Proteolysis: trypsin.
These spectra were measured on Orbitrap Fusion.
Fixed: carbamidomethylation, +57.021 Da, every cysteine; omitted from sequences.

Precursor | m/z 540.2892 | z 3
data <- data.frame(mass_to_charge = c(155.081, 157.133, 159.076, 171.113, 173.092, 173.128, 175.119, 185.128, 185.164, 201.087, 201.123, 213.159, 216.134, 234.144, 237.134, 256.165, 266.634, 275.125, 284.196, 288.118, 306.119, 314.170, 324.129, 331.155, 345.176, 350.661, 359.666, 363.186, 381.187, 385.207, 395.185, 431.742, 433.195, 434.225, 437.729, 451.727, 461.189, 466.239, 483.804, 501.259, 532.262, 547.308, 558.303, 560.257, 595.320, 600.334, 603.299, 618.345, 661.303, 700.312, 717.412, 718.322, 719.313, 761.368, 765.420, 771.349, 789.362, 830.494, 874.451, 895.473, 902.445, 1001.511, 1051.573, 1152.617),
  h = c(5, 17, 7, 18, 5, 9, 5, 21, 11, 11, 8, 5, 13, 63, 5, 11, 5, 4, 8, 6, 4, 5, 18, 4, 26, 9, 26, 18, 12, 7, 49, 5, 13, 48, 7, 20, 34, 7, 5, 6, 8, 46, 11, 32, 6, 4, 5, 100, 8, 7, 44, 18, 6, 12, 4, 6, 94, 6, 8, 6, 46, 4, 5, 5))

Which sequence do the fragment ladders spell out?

For the precursor at m/z 540.2892 in charge state 3+, the neutral mass is 1617.846 Da.

y ions in order from the C-terminus, measured from water plus a proton (19.018):
y2 234.144: +215.126 = tentatively K + S, order unknown
y3 363.186: +129.042 = E
y4 434.225: +71.039 = A
y5 547.308: +113.083 = L/I
y6 618.345: +71.037 = A
y7 717.412: +99.067 = V
y8 830.494: +113.082 = L/I
Step from the last y ion to MH+: 788.36 = residues not identified by this step

b ladder as read from the N-terminus, with a proton (1.007) as the base:
b(n) 324.129: +323.122 = tentatively H + W, order unknown
b(n) 461.189: +137.060 = H
b(n) 560.257: +99.068 = V
b(n) 661.303: +101.046 = T
b(n) 718.322: +57.019 = G
b(n) 789.362: +71.040 = A
b(n) 902.445: +113.083 = L/I
b(n) 1001.511: +99.066 = V

Sequence with mass gaps: <gap 323.122>HVTGALVALAE<gap 215.126>. L is written for L/I.

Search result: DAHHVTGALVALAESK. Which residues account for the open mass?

- DAH: calculated 323.123, observed 323.122
- SK: calculated 215.127, observed 215.126
Total: 1617.847 Da calculated, 1617.846 Da from the precursor.

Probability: 99%
Peak identities: 157.13 internal-AL-CO, 159.08 a2+, 171.11 internal-VA, 173.09 y3-H2O++, 173.13 internal-VT-CO, 185.13 internal-AL, 185.16 internal-LV-CO, 201.09 internal-AE, 201.12 internal-VT, 213.16 internal-LV, 216.13 y2-H2O+, 234.14 y2+, 237.13 internal-HV, 256.17 internal-ALA, 275.13 internal-HH, 284.20 internal-ALV, 288.12 internal-AES, 306.12 b3-H2O+, 314.17 internal-LAE, 324.13 b3+, 331.16 b6++, 345.18 y3-H2O+, 350.66 b7-H2O++, 359.67 b7++, 363.19 y3+, 385.21 internal-ALAE, 395.19 b8++, 433.20 a4+, 434.23 y4+, 451.73 b9++, 461.19 b4+, 501.26 b10++, 532.26 a5+, 547.31 y5+, 560.26 b5+, 600.33 y6-H2O+, 618.35 y6+, 661.30 b6+, 700.31 b7-H2O+, 717.41 y7+, 718.32 b7+, 761.37 a8+, 771.35 b8-H2O+, 789.36 b8+, 830.49 y8+, 874.45 a9+, 902.45 b9+, 1001.51 b10+